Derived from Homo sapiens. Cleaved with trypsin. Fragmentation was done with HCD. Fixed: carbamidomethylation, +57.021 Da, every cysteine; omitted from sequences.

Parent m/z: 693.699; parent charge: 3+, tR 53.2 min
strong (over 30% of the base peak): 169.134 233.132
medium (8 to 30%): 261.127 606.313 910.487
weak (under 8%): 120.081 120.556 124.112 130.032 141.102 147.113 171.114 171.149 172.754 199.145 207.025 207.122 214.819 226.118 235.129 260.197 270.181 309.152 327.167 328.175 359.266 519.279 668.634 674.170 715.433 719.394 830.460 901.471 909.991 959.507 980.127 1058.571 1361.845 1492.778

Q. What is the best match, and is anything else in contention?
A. M(+15.99)LPQTPSHLVEDLQDVIK (99%)

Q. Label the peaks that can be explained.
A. y1 (147.113) | y2 (260.197) | y3 (359.266) | y6 (715.433) | y7 (830.460) | y8 (959.507) | y9 (1058.571) | y16^2+ (909.991) | b2 (261.127) | y16-NH3^2+ (901.471) | a2 (233.132) | PQ internal (226.118) | PQT internal (327.167) | y16^2+ iso1 (910.487)